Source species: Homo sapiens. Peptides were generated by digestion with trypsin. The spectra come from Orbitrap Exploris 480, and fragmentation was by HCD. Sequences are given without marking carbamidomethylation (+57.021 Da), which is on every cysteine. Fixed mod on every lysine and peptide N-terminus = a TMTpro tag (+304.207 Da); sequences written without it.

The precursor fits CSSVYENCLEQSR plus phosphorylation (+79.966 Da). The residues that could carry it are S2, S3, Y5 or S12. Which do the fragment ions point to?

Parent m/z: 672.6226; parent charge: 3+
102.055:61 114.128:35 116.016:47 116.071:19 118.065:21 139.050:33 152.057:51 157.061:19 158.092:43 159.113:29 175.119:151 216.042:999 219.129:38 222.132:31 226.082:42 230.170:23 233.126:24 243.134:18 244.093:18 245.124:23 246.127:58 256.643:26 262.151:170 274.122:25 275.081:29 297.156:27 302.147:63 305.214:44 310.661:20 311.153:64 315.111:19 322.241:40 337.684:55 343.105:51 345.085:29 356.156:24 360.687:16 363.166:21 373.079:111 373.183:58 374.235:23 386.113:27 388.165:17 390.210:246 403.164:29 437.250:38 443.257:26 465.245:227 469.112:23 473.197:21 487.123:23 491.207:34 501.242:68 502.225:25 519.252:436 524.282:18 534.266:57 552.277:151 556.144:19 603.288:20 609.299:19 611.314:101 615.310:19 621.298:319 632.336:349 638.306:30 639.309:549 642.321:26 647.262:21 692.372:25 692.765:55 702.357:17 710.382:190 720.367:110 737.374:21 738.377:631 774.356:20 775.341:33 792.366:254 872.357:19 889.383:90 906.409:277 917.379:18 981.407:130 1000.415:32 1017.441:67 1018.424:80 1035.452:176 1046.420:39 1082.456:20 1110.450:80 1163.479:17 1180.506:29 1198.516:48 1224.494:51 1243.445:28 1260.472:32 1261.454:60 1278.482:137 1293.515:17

CSSVY(ph)ENCLEQSR, with Y5 as the site. What is seen for b3 at 639.309, b4 at 738.377 and y9 at 1278.482 fits Y5 and does not fit S3. A fit to b2 at 552.277, b3 at 639.309 and b4 at 738.377 is obtained with Y5 and not with S2. Y5, not S12, is consistent with y4 at 519.252, y5 at 632.336 and y7 at 906.409.

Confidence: almost certain
Fragment ions: 102.055 is imm E; 158.092 is y1-NH3; 175.119 is y1; 216.042 is imm Y(ph); 226.082 is internal EN-H2O; 243.134 is internal LE; 244.093 is internal EN; 245.124 is y2-NH3; 246.127 is internal CL-CO; 262.151 is y2; 274.122 is internal CL; 275.081 is internal NC; 305.214 is intact tag; 315.111 is internal VY(ph)-CO; 343.105 is internal VY(ph); 345.085 is internal Y(ph)E-CO; 373.079 is internal Y(ph)E; 373.183 is y3-NH3; 388.165 is internal NCL; 390.210 is y3; 403.164 is internal CLE; 437.250 is a1; 465.245 is b1; 469.112 is internal Y(ph)EN-H2O; 487.123 is internal Y(ph)EN; 501.242 is y4-H2O; 502.225 is y4-NH3; 519.252 is y4; 524.282 is a2; 534.266 is b2-H2O; 552.277 is b2; 611.314 is a3; 615.310 is y5-NH3; 621.298 is b3-H2O; 632.336 is y5; 639.309 is b3; 710.382 is a4; 720.367 is b4-H2O; 738.377 is b4; 774.356 is y6-H2O; 775.341 is y6-NH3; 792.366 is y6; 889.383 is y7-NH3; 906.409 is y7; 981.407 is b5; 1017.441 is y8-H2O; 1018.424 is y8-NH3; 1035.452 is y8; 1082.456 is a6; 1110.450 is b6; 1224.494 is b7; 1260.472 is y9-H2O; 1261.454 is y9-NH3; 1278.482 is y9